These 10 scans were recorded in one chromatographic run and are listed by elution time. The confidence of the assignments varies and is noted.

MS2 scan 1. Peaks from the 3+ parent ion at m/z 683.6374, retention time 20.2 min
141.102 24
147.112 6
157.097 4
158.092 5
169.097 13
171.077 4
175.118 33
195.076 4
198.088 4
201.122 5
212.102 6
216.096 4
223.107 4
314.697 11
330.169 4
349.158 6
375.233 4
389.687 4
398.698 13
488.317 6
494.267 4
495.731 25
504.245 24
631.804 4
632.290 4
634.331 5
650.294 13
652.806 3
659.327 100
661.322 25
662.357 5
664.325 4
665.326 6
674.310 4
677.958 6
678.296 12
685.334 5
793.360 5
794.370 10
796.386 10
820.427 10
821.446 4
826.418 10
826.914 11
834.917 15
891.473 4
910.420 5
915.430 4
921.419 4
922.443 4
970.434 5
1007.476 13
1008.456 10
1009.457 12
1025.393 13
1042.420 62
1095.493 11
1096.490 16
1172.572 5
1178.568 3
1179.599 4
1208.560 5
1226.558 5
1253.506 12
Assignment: RDFSGSYNDPNHPNC[Carbamidomethyl]IR
Reliability: 0.90
Bond coverage: 6 of 16
Interpreted peaks:
* 158.092 = y1-NH3
* 175.118 = y1
* 212.102 = int PN
* 330.169 = y5 2+
* 398.698 = y6 2+
* 495.731 = y8-NH3 2+
* 504.245 = y8 2+
* 650.294 = b6
* 659.327 = y5
* 677.958 = p-NH3 3+
* 678.296 = p-NH3 3+ 13C
* 796.386 = y6
* 910.420 = y7
* 1007.476 = y8
* 1025.393 = b9-NH3
* 1042.420 = b9
* 1253.506 = b11

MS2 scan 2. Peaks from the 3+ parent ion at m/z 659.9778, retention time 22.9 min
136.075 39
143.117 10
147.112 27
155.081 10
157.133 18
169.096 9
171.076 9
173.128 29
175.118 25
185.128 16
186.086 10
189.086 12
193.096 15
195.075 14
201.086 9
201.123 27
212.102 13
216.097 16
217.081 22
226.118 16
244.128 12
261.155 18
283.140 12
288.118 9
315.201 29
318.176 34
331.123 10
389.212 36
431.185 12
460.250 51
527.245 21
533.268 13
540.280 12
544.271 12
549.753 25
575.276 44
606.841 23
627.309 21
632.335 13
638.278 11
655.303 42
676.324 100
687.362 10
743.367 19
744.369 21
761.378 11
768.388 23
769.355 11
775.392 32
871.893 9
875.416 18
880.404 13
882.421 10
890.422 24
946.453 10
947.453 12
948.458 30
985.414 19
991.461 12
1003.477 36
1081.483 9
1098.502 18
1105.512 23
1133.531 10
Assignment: ISD[Carbamidomethyl]QMQINTDVTDAAGNK
Reliability: 0.35
Could also be: ISDQM[Carbamidomethyl]QINTDVTDAAGNK (0.20); [Carbamidomethyl]-ISDQMQINTDVTDAAGNK (0.10)
Interpreted peaks, taking the likeliest candidate:
* 147.112 = y1
* 173.128 = a2
* 201.123 = b2
* 244.128 = y2-NH3
* 261.155 = y2
* 288.118 = int TDA
* 318.176 = y3
* 331.123 = int NTD
* 389.212 = y4
* 460.250 = y5
* 575.276 = y6
* 676.324 = y7
* 775.392 = y8
* 880.404 = y16-H2O 2+
* 890.422 = y9
* 991.461 = y10
* 1105.512 = y11

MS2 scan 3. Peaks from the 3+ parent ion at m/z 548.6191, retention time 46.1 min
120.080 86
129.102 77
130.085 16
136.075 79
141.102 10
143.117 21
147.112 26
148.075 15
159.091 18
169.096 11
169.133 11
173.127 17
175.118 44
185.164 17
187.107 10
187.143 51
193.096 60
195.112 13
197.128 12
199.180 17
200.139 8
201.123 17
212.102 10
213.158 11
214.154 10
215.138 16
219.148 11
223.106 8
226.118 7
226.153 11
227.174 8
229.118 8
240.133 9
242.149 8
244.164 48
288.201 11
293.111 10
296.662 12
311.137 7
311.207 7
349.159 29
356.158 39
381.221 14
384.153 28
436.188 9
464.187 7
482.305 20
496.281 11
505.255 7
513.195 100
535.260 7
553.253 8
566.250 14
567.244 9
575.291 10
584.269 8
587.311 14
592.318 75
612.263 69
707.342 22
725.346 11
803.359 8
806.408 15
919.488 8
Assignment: [Carbamidomethyl]-YYEVILVDPNHPK
Reliability: 0.75
Interpreted peaks:
* 129.102 = y1-H2O
* 130.085 = y1-NH3
* 136.075 = imm(Y)
* 147.112 = y1
* 185.164 = int VI-CO
* 193.096 = a1
* 199.180 = int IL-CO
* 201.123 = int EV-CO
* 212.102 = int PN
* 213.158 = int VI
* 226.153 = y2-H2O
* 227.174 = int IL
* 229.118 = int EV
* 244.164 = y2
* 293.111 = int YE
* 296.662 = y5 2+
* 349.159 = int PNH
* 356.158 = a2
* 381.221 = y3
* 384.153 = b2
* 464.187 = int DPNH
* 513.195 = b3
* 575.291 = y5-NH3
* 584.269 = a4
* 592.318 = y5
* 612.263 = b4
* 707.342 = y6
* 725.346 = b5
* 806.408 = y7
* 919.488 = y8

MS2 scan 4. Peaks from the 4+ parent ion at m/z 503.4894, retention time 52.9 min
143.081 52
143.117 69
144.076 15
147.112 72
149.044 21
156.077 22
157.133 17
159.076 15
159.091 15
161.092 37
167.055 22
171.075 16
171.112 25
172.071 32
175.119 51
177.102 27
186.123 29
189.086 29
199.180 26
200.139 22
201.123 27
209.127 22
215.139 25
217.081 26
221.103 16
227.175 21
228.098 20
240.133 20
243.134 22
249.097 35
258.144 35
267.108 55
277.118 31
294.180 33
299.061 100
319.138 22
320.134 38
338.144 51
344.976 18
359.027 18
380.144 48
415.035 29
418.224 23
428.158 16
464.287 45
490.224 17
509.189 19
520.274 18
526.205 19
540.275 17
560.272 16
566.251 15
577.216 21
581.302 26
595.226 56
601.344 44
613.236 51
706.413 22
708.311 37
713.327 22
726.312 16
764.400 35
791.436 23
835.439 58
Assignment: EHAMGSIMNGFAYHGLFK via the M+1 peak
Reliability: 0.95
Could also be: EHAMGSIMN[Deamidated]GFAYHGLFK (0.05)
Bond coverage: 12 of 17
Interpreted peaks, taking the likeliest candidate:
* 147.112 = y1
* 201.123 = y5 3+
* 240.133 = int GSI-H2O
* 249.097 = b2-H2O
* 258.144 = int GSI
* 267.108 = b2
* 294.180 = y2
* 319.138 = int NGF
* 320.134 = b3-H2O
* 338.144 = b3
* 418.224 = y7 2+
* 464.287 = y4
* 520.274 = y9 2+
* 526.205 = b5
* 595.226 = b6-H2O
* 601.344 = y5
* 613.236 = b6
* 708.311 = b7-H2O
* 726.312 = b7
* 764.400 = y6
* 835.439 = y7

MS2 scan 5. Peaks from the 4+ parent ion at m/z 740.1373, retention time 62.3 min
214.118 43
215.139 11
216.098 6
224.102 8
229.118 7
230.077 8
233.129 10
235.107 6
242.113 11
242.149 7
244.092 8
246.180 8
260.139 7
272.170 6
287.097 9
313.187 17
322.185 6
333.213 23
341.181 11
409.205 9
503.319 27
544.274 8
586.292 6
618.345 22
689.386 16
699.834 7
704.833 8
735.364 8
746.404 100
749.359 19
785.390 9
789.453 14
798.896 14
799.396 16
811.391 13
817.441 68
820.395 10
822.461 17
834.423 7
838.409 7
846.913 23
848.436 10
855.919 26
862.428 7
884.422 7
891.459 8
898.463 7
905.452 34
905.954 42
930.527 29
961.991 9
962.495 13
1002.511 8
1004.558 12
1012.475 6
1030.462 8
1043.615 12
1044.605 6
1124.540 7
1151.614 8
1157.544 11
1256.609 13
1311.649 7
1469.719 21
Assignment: no peptide assigned

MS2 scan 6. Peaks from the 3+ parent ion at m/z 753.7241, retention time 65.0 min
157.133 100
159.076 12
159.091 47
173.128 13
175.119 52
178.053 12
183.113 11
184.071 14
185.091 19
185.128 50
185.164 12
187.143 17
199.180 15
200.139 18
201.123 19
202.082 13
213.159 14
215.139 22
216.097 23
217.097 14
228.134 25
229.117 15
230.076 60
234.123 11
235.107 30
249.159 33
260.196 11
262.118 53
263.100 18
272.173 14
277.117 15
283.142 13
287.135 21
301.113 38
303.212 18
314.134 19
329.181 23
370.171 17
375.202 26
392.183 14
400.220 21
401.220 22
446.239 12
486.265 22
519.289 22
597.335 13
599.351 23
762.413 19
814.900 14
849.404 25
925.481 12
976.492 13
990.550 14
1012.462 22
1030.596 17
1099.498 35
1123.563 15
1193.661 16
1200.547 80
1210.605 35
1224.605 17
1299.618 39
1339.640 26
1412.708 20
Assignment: AIFNLASQLVTSYTNDSEKR via the M+2 peak
Reliability: 0.99
Bond coverage: 11 of 19
Interpreted peaks:
* 157.133 = a2
* 175.119 = y1
* 185.128 = b2
* 287.135 = int ASQ
* 303.212 = y2
* 329.181 = int SQL
* 375.202 = int IFN
* 400.220 = int LASQ
* 446.239 = b4
* 519.289 = y4
* 849.404 = y7
* 1012.462 = y8
* 1099.498 = y9
* 1200.547 = y10
* 1299.618 = y11
* 1412.708 = y12

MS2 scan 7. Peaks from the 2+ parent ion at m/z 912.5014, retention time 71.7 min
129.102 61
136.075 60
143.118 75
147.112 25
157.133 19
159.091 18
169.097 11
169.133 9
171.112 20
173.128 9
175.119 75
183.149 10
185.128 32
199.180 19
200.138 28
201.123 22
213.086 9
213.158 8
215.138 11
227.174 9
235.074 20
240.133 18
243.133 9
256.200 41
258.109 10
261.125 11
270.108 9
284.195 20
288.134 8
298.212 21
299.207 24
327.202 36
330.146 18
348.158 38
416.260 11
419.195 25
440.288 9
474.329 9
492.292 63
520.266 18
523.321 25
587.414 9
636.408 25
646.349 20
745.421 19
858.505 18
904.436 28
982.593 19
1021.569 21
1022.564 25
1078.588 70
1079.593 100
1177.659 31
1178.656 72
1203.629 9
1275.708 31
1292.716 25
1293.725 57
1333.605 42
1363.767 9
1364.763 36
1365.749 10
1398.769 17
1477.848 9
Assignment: ISM[Dioxidation]LAVVGYLVTEAGIR
Reliability: 0.80
Interpreted peaks:
* 136.075 = imm(Y)
* 173.128 = a2
* 175.119 = y1
* 201.123 = b2
* 258.109 = int EAG
* 284.195 = int LAV
* 327.202 = int AVVG
* 348.158 = int M[Dioxidation]LA
* 416.260 = y4
* 646.349 = y6
* 745.421 = y7
* 858.505 = y8
* 1021.569 = y9
* 1022.564 = y9 13C
* 1078.588 = y10
* 1079.593 = b10
* 1177.659 = y11
* 1178.656 = b11

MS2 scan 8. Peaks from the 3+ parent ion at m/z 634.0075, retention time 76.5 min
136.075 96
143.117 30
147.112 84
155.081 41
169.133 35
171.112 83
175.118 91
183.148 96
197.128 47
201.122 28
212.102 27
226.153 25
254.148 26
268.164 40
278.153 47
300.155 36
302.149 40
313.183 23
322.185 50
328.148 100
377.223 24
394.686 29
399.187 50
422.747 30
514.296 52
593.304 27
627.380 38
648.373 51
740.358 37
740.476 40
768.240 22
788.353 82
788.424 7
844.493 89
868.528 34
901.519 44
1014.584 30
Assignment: VASDNFPGPLGPVASLVMK via the M+1 peak
Reliability: 0.99
Bond coverage: 9 of 18
Interpreted peaks:
* 143.117 = a2
* 147.112 = y1
* 171.112 = b2
* 254.148 = int GPV
* 268.164 = int GPL
* 278.153 = y2
* 302.149 = int FPG
* 377.223 = y3
* 422.747 = y8 2+
* 648.373 = y6
* 788.353 = b8
* 844.493 = y8
* 901.519 = y9
* 1014.584 = y10

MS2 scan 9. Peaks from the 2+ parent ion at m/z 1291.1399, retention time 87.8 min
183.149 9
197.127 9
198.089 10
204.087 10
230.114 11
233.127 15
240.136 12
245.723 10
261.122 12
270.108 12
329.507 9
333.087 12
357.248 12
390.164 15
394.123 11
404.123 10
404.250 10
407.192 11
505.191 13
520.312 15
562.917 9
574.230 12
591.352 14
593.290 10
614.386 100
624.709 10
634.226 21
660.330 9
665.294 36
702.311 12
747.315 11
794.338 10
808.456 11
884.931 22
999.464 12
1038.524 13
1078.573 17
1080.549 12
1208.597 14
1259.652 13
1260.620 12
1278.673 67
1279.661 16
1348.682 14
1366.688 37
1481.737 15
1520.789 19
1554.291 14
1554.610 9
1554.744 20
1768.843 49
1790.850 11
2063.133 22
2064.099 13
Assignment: C[Carbamidomethyl]GDAVAALEVLDSAGLASETTNLFR via the M+1 peak
Reliability: 0.90
Bond coverage: 7 of 24
Interpreted peaks:
* 333.087 = b3
* 404.123 = b4
* 574.230 = b6
* 1038.524 = y9
* 1080.549 = y21-NH3 2+
* 1279.661 = y12
* 1348.682 = y13-H2O
* 1366.688 = y13
* 1481.737 = y14

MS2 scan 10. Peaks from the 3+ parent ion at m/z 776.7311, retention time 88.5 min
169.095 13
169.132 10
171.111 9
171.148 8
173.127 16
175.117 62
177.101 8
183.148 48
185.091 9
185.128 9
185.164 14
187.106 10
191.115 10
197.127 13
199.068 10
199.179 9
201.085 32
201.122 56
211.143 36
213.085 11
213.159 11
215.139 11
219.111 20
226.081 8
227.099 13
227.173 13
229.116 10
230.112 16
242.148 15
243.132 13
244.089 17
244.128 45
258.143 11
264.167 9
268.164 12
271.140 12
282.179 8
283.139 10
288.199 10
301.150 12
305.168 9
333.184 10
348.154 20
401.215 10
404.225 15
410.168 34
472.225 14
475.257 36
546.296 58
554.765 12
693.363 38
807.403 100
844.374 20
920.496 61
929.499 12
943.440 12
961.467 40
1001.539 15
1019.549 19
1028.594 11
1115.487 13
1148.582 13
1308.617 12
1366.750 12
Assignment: TGLTM[Oxidation]SGPTVFAEVLNFAAASAR via the M+1 peak
Reliability: 0.85
Bond coverage: 11 of 22
Interpreted peaks:
* 175.117 = y1
* 230.112 = int AAS
* 301.150 = int AAAS
* 333.184 = y3
* 348.154 = int FAE
* 404.225 = y4
* 475.257 = y5
* 546.296 = y6
* 693.363 = y7
* 807.403 = y8
* 844.374 = b9-H2O
* 920.496 = y9
* 943.440 = b10-H2O
* 961.467 = b10
* 1001.539 = y10-H2O
* 1019.549 = y10
* 1148.582 = y11
* 1308.617 = b13

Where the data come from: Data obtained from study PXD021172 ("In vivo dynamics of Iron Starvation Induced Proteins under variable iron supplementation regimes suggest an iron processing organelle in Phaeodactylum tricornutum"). The sample derives from Phaeodactylum tricornutum. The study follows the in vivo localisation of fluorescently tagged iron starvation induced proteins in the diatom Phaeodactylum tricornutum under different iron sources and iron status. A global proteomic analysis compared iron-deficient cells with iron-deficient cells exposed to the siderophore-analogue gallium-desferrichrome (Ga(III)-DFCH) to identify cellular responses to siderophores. Protease: trypsin. The peptides were measured on Q Exactive Plus.